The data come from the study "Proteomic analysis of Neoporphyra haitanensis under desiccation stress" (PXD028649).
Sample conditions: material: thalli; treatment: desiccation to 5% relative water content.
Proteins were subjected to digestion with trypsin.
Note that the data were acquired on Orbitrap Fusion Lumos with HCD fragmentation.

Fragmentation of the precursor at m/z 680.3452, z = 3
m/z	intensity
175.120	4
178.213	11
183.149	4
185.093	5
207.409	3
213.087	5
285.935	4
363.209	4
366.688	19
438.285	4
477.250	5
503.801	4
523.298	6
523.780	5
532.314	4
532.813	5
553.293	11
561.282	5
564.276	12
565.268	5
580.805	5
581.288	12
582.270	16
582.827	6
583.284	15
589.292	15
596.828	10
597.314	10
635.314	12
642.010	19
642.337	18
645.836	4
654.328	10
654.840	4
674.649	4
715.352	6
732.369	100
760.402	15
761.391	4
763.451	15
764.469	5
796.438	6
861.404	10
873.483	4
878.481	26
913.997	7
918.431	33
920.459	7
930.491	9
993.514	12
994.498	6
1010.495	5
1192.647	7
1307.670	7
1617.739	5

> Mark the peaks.
175.120 -> y1; 185.093 -> a2; 213.087 -> b2; 366.688 -> y7^2+; 438.285 -> internal PLAR; 477.250 -> y4; 564.276 -> y5; 580.805 -> b11-H2O^2+; 581.288 -> y11^2+; 635.314 -> y6; 654.328 -> b12^2+; 715.352 -> y7-NH3; 732.369 -> y7; 763.451 -> b7; 861.404 -> y8; 878.481 -> b8; 918.431 -> y9; 993.514 -> b9; 1307.670 -> b12

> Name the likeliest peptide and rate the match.
DPLARPIDDKGEPASNSTR (99%)

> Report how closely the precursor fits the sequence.
m/z (calc) = 680.3433; error = +2.9 ppm.

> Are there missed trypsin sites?
Missed cleavage count: 1; located after K10.

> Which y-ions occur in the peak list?
y1, y4, y5, y6, y7, y8, y9 and y11.

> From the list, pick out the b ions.
b2, b7, b8, b9 and b12.